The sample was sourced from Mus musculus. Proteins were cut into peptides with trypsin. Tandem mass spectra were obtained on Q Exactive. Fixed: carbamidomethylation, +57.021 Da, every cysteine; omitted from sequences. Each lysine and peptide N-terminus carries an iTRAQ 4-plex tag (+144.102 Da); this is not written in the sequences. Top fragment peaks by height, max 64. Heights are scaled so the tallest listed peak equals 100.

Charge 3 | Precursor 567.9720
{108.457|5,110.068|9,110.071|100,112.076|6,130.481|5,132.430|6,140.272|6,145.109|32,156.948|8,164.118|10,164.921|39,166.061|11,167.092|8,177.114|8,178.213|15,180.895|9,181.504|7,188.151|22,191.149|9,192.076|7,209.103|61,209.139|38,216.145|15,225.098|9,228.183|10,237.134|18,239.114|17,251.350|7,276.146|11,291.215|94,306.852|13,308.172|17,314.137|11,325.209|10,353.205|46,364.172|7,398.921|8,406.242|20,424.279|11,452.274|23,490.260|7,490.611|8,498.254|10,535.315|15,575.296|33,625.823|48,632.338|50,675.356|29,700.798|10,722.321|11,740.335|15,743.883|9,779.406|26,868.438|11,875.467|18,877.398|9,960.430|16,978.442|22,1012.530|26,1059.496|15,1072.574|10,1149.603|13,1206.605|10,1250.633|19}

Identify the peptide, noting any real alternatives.
  AHVTHHSRPEDK, 99%

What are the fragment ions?
110.071 = imm(H) | 291.215 = y1 | 632.338 = y4 | 625.823 = y9 2+ | 353.205 = b2 | 209.139 = internal HV-CO | 575.296 = y8 2+ | 145.109 = tag ion | 675.356 = y10 2+ | 1012.530 = y7 | 452.274 = b3 | 188.151 = a1 | 406.242 = y2 | 1250.633 = y9 | 875.467 = y6 | 237.134 = internal HV | 239.114 = internal TH | 216.145 = b1 | 535.315 = b4-H2O | 424.279 = a3 | 498.254 = y7-NH3 2+ | 325.209 = a2 | 225.098 = internal HS | 743.883 = y11 2+

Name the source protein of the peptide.
H-2 class I histocompatibility antigen, K-Q alpha chain (H2-K1, P14428), residues 168 to 179 (other genes whose proteins hold it: 1).

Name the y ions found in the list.
y1, y2, y4, y6, y7, y8, y9, y10 and y11.